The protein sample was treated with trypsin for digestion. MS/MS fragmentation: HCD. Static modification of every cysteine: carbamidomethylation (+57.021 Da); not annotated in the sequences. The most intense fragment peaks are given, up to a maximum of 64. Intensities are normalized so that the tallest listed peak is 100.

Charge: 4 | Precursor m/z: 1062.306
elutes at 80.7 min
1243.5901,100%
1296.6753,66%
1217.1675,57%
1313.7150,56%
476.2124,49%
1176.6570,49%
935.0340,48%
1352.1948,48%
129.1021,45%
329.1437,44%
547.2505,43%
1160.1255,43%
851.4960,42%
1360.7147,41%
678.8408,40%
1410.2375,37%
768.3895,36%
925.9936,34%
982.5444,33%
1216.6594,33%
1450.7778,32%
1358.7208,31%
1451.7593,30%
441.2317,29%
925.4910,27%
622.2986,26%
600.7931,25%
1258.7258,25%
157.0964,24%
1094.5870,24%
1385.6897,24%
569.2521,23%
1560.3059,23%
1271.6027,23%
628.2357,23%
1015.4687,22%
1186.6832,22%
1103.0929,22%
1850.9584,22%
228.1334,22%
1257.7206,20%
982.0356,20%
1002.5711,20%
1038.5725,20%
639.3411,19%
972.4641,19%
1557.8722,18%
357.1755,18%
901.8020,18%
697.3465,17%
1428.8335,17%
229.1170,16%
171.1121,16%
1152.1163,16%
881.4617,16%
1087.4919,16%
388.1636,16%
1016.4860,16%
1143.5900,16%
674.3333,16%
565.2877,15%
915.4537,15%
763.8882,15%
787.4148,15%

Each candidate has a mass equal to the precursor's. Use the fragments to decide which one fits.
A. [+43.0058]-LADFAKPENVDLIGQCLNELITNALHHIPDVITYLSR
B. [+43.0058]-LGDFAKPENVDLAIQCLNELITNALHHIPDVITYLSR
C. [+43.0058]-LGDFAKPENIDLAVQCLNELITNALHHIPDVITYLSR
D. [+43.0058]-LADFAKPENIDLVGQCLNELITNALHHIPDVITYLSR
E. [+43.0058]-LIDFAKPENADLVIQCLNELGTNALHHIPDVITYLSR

(C)
How many b and y ions match? 20 for A, 19 for B, 23 for C, 17 for D and 7 for E.

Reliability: high
Matched peaks: 1243.5901 is b11, 1296.6753 is y22^2, 1217.1675 is y21^2+i, 1313.7150 is y11, 476.2124 is b4, 1176.6570 is y10, 1352.1948 is y23-NH3^2, 129.1021 is a1, 329.1437 is b3, 547.2505 is b5, 1160.1255 is y20^2, 851.4960 is y7, 1360.7147 is y23^2, 678.8408 is b12^2, 1410.2375 is y24^2, 925.9936 is y16^2+i, 982.5444 is y17^2+i, 1216.6594 is y21^2, 1450.7778 is y12, 925.4910 is y16^2, 622.2986 is b11^2, 157.0964 is b1, 1094.5870 is y19-NH3^2, 569.2521 is PENID internal, 1015.4687 is b9, 1103.0929 is y19^2, 228.1334 is NI internal, 982.0356 is y17^2, 1038.5725 is y18^2, 639.3411 is y5, 357.1755 is ENI internal, 229.1170 is ID internal, 171.1121 is AV internal, 388.1636 is VQC internal, 763.8882 is b14^2